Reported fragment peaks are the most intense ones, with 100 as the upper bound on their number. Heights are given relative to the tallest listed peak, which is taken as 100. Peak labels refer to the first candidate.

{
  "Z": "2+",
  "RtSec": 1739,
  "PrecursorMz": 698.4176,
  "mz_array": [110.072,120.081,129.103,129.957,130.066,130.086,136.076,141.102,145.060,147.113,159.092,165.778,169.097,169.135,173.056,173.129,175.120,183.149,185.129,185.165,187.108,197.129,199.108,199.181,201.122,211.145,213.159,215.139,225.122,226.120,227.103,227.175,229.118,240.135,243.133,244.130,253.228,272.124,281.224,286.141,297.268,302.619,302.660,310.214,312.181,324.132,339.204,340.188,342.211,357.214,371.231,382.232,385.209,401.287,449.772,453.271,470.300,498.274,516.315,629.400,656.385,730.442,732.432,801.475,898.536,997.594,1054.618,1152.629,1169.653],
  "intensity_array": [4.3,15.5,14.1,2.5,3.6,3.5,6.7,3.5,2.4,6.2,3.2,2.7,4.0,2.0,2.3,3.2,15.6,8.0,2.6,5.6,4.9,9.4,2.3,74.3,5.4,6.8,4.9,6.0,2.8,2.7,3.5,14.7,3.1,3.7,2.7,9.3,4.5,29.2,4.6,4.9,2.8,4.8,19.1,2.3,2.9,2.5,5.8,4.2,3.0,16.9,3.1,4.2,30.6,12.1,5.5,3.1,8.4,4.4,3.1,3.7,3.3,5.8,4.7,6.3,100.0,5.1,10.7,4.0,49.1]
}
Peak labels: 175.120 [y1]; 401.287 [y3]; 516.315 [y4]; 629.400 [y5]; 730.442 [y6]; 801.475 [y7]; 898.536 [y8]; 449.772 [y8 2+]; 997.594 [y9]; 1054.618 [y10]; 1169.653 [y11]; 227.175 [b2]; 357.214 [y6-NH3 2+]; 1152.629 [y11-NH3]; 199.181 [a2]; 141.102 [internal PA-CO]; 145.060 [internal DG-CO]; 169.097 [internal PA]; 169.135 [internal VP-CO]; 173.056 [internal DG]; 197.129 [internal VP]; 201.122 [internal ID-CO]; 215.139 [internal TL]; 229.118 [internal ID]; 272.124 [internal DGV]; 286.141 [internal IDG]; 385.209 [internal IDGV]
Best candidate: LIDGVPATLDLLR
Confidence: 99%
Molecular formula: C63H110N16O19
Calculated mass: 1394.8133 Da
Intensity explained: 67%
Bonds covered: 10 of 12
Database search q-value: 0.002
Species: Brachypodium distachyon
Order taken from the database: none

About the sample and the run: The sample was sourced from Brachypodium distachyon. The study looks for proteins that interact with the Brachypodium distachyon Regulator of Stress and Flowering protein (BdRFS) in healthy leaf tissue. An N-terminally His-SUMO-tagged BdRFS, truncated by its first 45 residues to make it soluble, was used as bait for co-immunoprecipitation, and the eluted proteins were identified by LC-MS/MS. The sample: material: leaf; health: healthy; extract: co-immunoprecipitation eluate, in-gel trypsin digest. Enzyme used for proteolysis: trypsin. Instrument: Q Exactive HF (fragmentation by HCD).